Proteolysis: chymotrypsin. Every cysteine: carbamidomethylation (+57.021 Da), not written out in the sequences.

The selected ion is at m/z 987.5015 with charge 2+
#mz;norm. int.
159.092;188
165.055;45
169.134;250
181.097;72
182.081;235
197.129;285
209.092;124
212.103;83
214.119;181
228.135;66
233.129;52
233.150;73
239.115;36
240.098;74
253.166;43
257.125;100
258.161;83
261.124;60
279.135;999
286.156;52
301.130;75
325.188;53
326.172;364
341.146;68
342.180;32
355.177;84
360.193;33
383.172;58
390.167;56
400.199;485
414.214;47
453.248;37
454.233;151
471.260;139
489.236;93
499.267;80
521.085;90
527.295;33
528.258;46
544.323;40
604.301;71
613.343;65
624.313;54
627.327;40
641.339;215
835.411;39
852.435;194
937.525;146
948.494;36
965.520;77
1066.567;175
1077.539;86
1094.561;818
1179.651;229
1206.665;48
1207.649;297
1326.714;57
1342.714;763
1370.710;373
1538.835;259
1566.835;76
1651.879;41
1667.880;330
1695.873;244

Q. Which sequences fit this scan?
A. LREQNPNIEIYPVEPY
How sure: 0.99
Lower-ranked matches: n/a

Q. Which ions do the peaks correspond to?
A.
169.134	int PV-CO
182.081	y1
197.129	int PV
212.103	int NP
228.135	int NI
253.166	b2-NH3
261.124	y2-H2O
279.135	y2
325.188	int PNI
326.172	int PVE
360.193	int YPV
390.167	y3-H2O
414.214	int REQ
454.233	int PNIE
489.236	y4-H2O
527.295	b4
528.258	int REQN
604.301	y5
613.343	a5
624.313	b5-NH3
641.339	b5
835.411	b7-NH3
852.435	b7
937.525	a8
948.494	b8-NH3
965.520	b8
1066.567	a9
1077.539	b9-NH3
1094.561	b9
1179.651	a10
1207.649	b10
1342.714	a11
1370.710	b11
1538.835	a13
1566.835	b13
1667.880	a14
1695.873	b14